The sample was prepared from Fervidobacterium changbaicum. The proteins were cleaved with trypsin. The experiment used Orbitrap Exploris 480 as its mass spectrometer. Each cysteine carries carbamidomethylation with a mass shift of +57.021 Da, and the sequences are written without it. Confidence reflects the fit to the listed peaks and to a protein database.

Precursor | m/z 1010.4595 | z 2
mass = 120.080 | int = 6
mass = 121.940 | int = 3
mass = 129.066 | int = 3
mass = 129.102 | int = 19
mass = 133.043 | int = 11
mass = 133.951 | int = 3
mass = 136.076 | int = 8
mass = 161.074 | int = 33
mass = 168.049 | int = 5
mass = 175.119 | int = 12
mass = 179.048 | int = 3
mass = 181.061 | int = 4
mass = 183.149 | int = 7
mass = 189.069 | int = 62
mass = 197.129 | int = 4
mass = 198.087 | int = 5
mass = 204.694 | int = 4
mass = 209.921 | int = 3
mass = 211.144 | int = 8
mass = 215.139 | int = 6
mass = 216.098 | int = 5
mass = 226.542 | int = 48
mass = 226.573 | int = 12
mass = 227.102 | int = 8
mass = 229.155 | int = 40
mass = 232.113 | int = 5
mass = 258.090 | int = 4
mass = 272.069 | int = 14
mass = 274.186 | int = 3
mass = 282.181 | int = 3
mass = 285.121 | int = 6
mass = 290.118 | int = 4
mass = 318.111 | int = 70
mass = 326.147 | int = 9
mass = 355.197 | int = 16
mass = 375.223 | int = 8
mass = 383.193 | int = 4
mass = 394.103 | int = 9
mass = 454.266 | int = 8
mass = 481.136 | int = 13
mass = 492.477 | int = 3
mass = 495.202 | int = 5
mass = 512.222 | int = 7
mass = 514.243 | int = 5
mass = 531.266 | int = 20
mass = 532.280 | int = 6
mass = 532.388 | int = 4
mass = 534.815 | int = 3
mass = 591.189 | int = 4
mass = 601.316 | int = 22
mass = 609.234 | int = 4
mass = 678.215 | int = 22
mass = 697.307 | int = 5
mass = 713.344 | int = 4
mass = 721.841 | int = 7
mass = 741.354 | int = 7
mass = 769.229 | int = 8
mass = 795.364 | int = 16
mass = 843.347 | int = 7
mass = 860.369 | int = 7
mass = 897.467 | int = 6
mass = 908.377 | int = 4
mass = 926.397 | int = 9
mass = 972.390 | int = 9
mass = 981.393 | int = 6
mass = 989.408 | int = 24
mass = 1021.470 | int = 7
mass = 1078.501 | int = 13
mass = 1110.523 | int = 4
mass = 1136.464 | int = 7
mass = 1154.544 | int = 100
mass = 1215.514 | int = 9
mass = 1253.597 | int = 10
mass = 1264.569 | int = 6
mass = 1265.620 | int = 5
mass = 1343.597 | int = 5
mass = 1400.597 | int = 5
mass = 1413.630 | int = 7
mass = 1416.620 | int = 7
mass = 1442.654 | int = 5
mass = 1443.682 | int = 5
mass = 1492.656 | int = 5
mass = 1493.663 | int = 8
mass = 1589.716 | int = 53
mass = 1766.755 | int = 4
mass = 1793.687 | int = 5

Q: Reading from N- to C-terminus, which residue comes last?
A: E, glutamate.

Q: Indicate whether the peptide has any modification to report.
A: The answer is no.

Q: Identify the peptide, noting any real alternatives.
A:
1. GMEIPGGNWGGAYEPEKVE, 99%

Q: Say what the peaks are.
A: 136.076 immonium Y; 161.074 a2; 189.069 b2; 290.118 a3; 318.111 b3; 326.147 int. PGGN; 355.197 int. PEK; 375.223 y3; 454.266 int. PEKV; 512.222 int. PGGNW; 601.316 y5; 713.344 y6-NH3; 795.364 y15^2; 1021.470 y9; 1078.501 y10; 1264.569 y11; 1492.656 y14; 1493.663 y14 isotope; 1589.716 y15